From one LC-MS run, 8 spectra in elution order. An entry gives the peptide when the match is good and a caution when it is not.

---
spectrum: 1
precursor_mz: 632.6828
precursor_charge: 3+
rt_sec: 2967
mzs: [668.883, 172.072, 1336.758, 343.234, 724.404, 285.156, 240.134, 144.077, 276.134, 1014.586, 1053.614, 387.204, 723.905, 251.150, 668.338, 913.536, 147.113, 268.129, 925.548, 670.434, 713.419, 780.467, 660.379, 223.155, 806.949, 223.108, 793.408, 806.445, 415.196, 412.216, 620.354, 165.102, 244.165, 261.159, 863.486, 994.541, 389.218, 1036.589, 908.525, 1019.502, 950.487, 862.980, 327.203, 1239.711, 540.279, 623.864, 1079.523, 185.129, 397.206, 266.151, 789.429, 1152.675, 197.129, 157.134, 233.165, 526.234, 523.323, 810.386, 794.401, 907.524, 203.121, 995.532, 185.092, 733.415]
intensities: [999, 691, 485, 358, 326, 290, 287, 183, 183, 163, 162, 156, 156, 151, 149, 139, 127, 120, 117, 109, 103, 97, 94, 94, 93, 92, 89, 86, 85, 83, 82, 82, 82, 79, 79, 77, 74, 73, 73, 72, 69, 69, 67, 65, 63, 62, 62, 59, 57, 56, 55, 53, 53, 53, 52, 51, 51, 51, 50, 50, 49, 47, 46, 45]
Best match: (+43.01)-QIFQPSVQQQPTKPVK
Certainty: high
Elemental formula: C85H138N24O25; Calculated mass: 1895.0265 Da; Share of listed intensity explained: 68%; From protein: Zinc finger MYM-type protein 2 (ZMYM2, Q9UBW7)
Identified fragments: 144.08 (a1+), 147.11 (y1+), 172.07 (b1+), 185.09 (internal-PS), 197.13 (internal-PV), 233.17 (internal-IF-CO), 261.16 (internal-IF), 268.13 (b2-NH3+), 276.13 (internal-FQ), 285.16 (b2+), 327.20 (internal-PTK), 343.23 (y3+), 389.22 (internal-IFQ), 412.22 (internal-QPSV), 415.20 (b3-NH3+), 523.32 (internal-PTKPV), 540.28 (internal-PSVQQ), 620.35 (y11++), 668.34 (internal-PSVQQQ), 668.88 (y12++), 723.91 (y13-H2O++), 724.40 (y13-NH3++), 780.47 (y7-NH3+), 806.45 (y14++), 806.95 (y14++ isotope), 862.98 (y15++), 863.49 (y15++ isotope), 908.53 (y8-NH3+), 925.55 (y8+), 1053.61 (y9+), 1152.68 (y10+), 1239.71 (y11+), 1336.76 (y12+)

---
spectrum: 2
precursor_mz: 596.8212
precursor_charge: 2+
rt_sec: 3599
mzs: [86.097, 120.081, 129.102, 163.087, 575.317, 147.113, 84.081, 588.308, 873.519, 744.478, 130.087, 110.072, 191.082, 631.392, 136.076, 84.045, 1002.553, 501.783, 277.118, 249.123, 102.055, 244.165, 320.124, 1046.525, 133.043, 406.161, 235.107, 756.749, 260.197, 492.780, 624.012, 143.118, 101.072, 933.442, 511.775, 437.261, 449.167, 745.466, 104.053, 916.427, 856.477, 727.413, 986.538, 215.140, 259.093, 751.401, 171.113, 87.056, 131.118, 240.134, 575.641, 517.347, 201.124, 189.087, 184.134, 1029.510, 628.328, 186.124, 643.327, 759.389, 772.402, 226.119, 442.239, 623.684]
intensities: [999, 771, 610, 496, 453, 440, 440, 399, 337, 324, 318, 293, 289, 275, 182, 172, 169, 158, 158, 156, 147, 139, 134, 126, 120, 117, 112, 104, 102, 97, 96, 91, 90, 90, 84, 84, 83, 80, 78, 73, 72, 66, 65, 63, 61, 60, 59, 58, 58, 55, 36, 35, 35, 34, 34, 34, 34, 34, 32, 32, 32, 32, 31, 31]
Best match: (+43.01)-FEELNRTLK
Certainty: high
Elemental formula: C52H85N15O17; Calculated mass: 1191.6248 Da; Share of listed intensity explained: 69%; From protein: Eukaryotic translation initiation factor 3 subunit L (EIF3L, Q9Y262)
Identified fragments: 84.05 (immonium E-H2O), 84.08 (immonium K-NH3), 86.10 (immonium L/I), 87.06 (immonium N), 102.06 (immonium E), 120.08 (immonium F), 129.10 (y1-H2O+), 130.09 (y1-NH3+), 147.11 (y1+), 163.09 (a1+), 191.08 (b1+), 215.14 (internal-TL), 259.09 (internal-EE), 260.20 (y2+), 320.12 (b2+), 437.26 (y7++), 449.17 (b3+), 492.78 (y8-H2O++), 501.78 (y8++), 517.35 (y4+), 588.31 (parent-NH3++), 631.39 (y5+), 744.48 (y6+), 873.52 (y7+), 933.44 (b7+), 1002.55 (y8+), 1046.53 (b8+)

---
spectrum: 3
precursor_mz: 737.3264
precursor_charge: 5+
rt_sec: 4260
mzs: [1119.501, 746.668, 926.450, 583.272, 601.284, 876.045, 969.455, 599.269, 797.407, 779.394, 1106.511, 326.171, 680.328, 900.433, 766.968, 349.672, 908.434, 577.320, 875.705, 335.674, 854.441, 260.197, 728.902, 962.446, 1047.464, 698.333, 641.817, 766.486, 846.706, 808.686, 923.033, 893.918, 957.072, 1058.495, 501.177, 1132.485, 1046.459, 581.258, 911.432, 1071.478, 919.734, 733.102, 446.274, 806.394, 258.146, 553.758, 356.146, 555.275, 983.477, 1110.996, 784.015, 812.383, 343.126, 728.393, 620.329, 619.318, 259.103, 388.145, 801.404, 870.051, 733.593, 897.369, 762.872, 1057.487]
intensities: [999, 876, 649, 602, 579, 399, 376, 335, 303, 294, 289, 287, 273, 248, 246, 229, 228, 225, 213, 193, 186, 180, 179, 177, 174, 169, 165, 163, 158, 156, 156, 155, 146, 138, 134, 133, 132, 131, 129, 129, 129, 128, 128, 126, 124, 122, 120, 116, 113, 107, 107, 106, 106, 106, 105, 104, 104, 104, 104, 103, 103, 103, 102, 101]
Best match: EKEDVPVEMSN(+0.98)GEPGC(+57.02)HYFEQLHYNDMWLK
Certainty: fairly high
Also possible: EKEDVPVEMSNGEPGC(+57.02)HYFEQLHYNDMWLK as its M+1 isotope (very low)
Elemental formula: C162H232N40O53S3; Calculated mass: 3681.5851 Da; Share of listed intensity explained: 62%; From protein: Protein polybromo-1 (PBRM1, Q86U86)
Identified fragments for the leading candidate: 258.15 (b2+), 260.20 (y2+), 326.17 (internal-PVE), 349.67 (b6++), 446.27 (y3+), 553.76 (y8++), 577.32 (y4+), 583.27 (b5-H2O+), 601.28 (b5+), 680.33 (b6-H2O+), 698.33 (b6+), 746.67 (y17+++), 779.39 (b7-H2O+), 797.41 (b7+), 806.39 (y6+), 808.69 (y19+++), 812.38 (y12++), 876.05 (y21+++), 893.92 (y13++), 908.43 (b8-H2O+), 919.73 (y22+++), 926.45 (b8+), 962.45 (y14++), 969.46 (y7+), 1057.49 (b9+), 1106.51 (y8+), 1111.00 (y17-NH3++), 1119.50 (y17++)

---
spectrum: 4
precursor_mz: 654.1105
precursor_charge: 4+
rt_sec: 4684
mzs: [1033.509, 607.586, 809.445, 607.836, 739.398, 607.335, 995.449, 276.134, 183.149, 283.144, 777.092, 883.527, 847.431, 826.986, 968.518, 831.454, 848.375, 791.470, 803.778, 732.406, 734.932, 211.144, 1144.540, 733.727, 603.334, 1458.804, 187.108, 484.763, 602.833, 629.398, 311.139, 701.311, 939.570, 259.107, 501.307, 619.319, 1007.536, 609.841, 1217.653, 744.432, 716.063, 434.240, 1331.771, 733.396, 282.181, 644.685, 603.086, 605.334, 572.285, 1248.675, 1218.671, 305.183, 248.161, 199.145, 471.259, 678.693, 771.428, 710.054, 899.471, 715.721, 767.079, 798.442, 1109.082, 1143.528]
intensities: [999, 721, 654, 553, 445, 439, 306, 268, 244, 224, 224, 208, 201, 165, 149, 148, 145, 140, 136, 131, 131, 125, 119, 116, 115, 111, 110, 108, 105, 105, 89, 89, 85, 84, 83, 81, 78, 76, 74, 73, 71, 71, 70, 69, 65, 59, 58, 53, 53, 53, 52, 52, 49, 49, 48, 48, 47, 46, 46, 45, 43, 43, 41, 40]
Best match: SVPLALQRVFYELQHSDKPVGTK as its M+1 isotope
Certainty: fairly high
Elemental formula: C119H190N32O34; Calculated mass: 2611.4122 Da; Share of listed intensity explained: 43%; From protein: Ubiquitin carboxyl-terminal hydrolase 7 (USP7, Q93009)
Identified fragments: 187.11 (b2+), 248.16 (y2+), 282.18 (internal-PLA), 305.18 (y3+), 484.76 (y9++), 501.31 (y5+), 605.33 (y11++), 607.34 (y21++++), 607.59 (y21++++ isotope), 607.84 (y21++++ 2nd isotope), 629.40 (y6+), 715.72 (y18+++), 739.40 (y19+++), 744.43 (y7+), 777.09 (y20+++), 809.45 (y21+++), 831.45 (y8+), 968.52 (y9+), 1007.54 (y17-H2O++)

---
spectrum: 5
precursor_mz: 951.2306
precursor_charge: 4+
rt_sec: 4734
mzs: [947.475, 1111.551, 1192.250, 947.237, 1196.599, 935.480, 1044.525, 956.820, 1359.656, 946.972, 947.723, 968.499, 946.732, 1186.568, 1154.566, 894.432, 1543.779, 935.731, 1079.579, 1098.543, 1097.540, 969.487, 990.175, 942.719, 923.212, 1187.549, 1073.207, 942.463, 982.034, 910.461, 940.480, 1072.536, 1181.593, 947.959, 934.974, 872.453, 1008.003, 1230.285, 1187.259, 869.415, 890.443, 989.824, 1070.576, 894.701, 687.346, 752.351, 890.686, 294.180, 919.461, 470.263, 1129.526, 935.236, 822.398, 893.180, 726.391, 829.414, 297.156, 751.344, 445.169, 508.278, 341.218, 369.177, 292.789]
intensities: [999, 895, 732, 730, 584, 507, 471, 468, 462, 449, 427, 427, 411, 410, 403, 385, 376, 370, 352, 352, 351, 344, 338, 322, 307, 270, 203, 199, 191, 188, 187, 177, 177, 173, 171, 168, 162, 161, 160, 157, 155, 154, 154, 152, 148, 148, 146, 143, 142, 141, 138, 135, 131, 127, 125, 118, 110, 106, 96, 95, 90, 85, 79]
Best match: LLNENSYVPREAGSQKDENLALYVENQFREFK as its M+1 isotope
Certainty: fairly high
Elemental formula: C168H258N46O55; Calculated mass: 3799.8806 Da; Share of listed intensity explained: 34%; From protein: Transferrin receptor protein 1 (TFRC, P02786)
Identified fragments: 294.18 (y2+), 341.22 (b3+), 445.17 (internal-NENS), 470.26 (b4+), 726.39 (y5+), 829.41 (y21+++), 894.43 (y30++++), 942.46 (b17-H2O++), 946.73 (parent-NH3++++), 956.82 (y24+++), 968.50 (y7+), 989.82 (y25+++), 1008.00 (y16++), 1073.21 (y27+++), 1097.54 (y8+), 1098.54 (y8+ isotope), 1192.25 (y30+++), 1196.60 (y9+), 1359.66 (y10+), 1543.78 (y12+)

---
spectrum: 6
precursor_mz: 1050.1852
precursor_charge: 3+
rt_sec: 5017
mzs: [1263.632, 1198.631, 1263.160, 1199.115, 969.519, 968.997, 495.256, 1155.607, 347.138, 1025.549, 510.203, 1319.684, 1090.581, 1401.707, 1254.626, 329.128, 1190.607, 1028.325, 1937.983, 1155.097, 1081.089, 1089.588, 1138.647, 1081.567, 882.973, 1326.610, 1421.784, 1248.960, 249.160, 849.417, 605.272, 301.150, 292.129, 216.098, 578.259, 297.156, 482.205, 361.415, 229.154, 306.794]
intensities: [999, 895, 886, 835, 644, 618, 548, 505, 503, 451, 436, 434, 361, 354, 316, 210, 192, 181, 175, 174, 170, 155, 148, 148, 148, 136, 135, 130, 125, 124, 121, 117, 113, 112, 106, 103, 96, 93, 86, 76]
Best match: MSQYLESMQIGDTIEFRGPSGLLVYQGK as its M+1 isotope
Certainty: low
Also possible: MSQYLESMQ(+0.98)IGDTIEFRGPSGLLVYQGK (very low)
From protein: NADH-cytochrome b5 reductase 3 (CYB5R3, P00387)
Identified fragments for the leading candidate: 216.10 (internal-SQ), 292.13 (internal-QY), 329.13 (b3-H2O+), 347.14 (b3+), 482.21 (a4+), 495.26 (y4+), 510.20 (b4+), 605.27 (b5-H2O+), 882.97 (y16++), 969.00 (y18++), 1025.55 (y19++), 1081.09 (y20-NH3++), 1089.59 (y20++), 1155.10 (y21++), 1155.61 (y21++ isotope), 1198.63 (y22++), 1254.63 (y23-NH3++), 1263.16 (y23++), 1319.68 (y24++), 1421.78 (y13+)

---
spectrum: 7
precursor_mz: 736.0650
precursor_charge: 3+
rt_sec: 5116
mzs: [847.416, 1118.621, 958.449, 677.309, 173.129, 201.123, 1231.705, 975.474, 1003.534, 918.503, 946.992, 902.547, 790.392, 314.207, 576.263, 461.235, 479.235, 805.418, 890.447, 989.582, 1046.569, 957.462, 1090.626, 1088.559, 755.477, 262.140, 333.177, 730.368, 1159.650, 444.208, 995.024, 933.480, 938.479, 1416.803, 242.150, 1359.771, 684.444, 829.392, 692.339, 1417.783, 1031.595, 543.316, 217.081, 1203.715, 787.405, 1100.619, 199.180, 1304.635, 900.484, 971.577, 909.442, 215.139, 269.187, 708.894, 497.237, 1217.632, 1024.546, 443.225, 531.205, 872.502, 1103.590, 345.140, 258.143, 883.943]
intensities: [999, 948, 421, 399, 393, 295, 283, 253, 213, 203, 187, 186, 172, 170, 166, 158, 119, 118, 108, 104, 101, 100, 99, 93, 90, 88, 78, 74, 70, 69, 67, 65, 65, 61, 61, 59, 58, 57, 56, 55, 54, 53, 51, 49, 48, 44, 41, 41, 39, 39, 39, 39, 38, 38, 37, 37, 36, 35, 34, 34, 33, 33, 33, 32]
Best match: SLILTRAFSEIQGLTDQADK
Certainty: high
Elemental formula: C96H160N26O33; Calculated mass: 2205.1641 Da; Share of listed intensity explained: 82%; From protein: MAX gene-associated protein (MGA, Q8IWI9)
Identified fragments: 173.13 (a2+), 201.12 (b2+), 215.14 (internal-LT), 217.08 (internal-SE), 242.15 (internal-IQ), 262.14 (y2+), 314.21 (b3+), 333.18 (y3+), 345.14 (internal-TDQ), 443.23 (y4-H2O+), 444.21 (y4-NH3+), 461.24 (y4+), 479.24 (y9-H2O++), 576.26 (y5+), 677.31 (y6+), 684.44 (b6+), 708.89 (b13++), 755.48 (b7+), 790.39 (y7+), 847.42 (y8+), 890.45 (y16++), 902.55 (b8+), 938.48 (y17-NH3++), 946.99 (y17++), 957.46 (y9-H2O+), 958.45 (y9-NH3+), 975.47 (y9+), 989.58 (b9+), 995.02 (y18-NH3++), 1003.53 (y18++), 1088.56 (y10+), 1090.63 (a10+), 1100.62 (b10-H2O+), 1103.59 (parent++), 1118.62 (b10+), 1203.72 (a11+), 1231.71 (b11+), 1304.64 (y12+), 1359.77 (b12+)

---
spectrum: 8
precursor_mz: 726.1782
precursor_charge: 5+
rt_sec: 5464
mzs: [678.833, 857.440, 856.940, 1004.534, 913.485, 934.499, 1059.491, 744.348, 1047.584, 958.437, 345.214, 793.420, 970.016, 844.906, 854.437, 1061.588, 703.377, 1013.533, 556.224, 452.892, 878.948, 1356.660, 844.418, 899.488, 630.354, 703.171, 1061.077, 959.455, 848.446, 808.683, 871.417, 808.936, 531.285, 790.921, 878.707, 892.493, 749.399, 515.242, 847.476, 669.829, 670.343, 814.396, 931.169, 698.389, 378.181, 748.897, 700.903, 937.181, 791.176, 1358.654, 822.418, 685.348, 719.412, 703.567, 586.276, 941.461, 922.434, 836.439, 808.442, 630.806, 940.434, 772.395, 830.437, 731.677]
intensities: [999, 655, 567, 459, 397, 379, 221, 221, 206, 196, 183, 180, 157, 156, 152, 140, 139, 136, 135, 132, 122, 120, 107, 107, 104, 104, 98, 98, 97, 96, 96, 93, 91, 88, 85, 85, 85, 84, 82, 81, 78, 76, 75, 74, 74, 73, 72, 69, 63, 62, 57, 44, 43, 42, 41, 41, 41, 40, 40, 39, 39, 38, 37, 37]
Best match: LSFHQTQVSQRLATDLLSLMPSLTSGEVAHC(+57.02)AK as its M+1 isotope
Certainty: fairly high
Elemental formula: C156H257N45O50S2; Calculated mass: 3624.8392 Da; Share of listed intensity explained: 60%; From protein: FAST kinase domain-containing protein 4 (TBRG4, Q969Z0)
Identified fragments: 378.18 (y3+), 452.89 (y13+++), 515.24 (y4+), 586.28 (y5+), 669.83 (y13-H2O++), 678.83 (y13++), 685.35 (y6+), 744.35 (y14++), 748.90 (b13++), 749.40 (b13++ isotope), 790.92 (b14-NH3++), 814.40 (y7+), 844.42 (y16++), 856.94 (b15++), 857.44 (b15++ isotope), 871.42 (y8+), 913.49 (b16++), 940.43 (y9-H2O+), 958.44 (y9+), 970.02 (b17++), 1004.53 (b18-H2O++), 1013.53 (b18++), 1059.49 (y10+), 1061.08 (b19-H2O++), 1061.59 (b19-NH3++), 1356.66 (y13+)

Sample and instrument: The specimen is from Homo sapiens. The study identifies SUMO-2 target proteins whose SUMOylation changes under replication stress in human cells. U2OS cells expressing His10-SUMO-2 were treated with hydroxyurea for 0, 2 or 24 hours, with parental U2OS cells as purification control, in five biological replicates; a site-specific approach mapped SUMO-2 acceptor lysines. Conditions of this sample: strain: U2OS; treatment: untreated; time: 0 h; extract: His10-SUMO-2 conjugate purification (denaturing). Cleaved with trypsin. Spectra were acquired by HCD fragmentation.